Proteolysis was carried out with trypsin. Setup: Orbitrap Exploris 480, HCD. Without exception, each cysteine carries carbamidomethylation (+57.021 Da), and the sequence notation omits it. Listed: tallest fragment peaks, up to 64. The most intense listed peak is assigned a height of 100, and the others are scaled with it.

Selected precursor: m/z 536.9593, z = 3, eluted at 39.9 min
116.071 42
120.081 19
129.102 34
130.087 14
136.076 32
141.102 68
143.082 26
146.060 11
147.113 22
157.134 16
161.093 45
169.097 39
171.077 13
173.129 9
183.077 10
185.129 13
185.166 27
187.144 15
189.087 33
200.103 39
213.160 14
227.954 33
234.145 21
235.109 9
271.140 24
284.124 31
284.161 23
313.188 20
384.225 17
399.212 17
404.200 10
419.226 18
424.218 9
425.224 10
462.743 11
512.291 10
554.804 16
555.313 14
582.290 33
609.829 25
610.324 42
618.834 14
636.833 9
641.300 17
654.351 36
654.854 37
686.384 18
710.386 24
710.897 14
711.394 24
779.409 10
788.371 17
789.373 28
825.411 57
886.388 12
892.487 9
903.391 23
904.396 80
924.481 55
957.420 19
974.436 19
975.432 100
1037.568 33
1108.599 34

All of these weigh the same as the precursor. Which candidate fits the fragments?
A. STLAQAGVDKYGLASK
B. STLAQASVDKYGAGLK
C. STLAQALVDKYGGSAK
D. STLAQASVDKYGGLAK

C: STLAQALVDKYGGSAK. b and y ions with a match: 9 for A, 8 for B, 14 for C and 8 for D.

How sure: secure, 99%
Labelled peaks: {"129.102": "y1-H2O", "130.087": "y1-NH3", "136.076": "Imm-Y", "147.113": "y1", "161.093": "a2", "171.077": "b2-H2O", "189.087": "b2", "271.140": "internal-AQA", "284.161": "b3-H2O", "313.188": "internal-LAQ", "384.225": "internal-LAQA", "404.200": "y8-H2O(2+)", "419.226": "y5", "462.743": "y9(2+)", "554.804": "y11(2+)", "582.290": "y6", "609.829": "y12-H2O(2+)", "610.324": "y12-NH3(2+)", "618.834": "y12(2+)", "654.351": "y13(2+)", "654.854": "y13(2+) iso1", "710.386": "y7", "710.897": "y14(2+)", "711.394": "y14(2+) iso1", "825.411": "y8", "924.481": "y9", "1037.568": "y10", "1108.599": "y11"}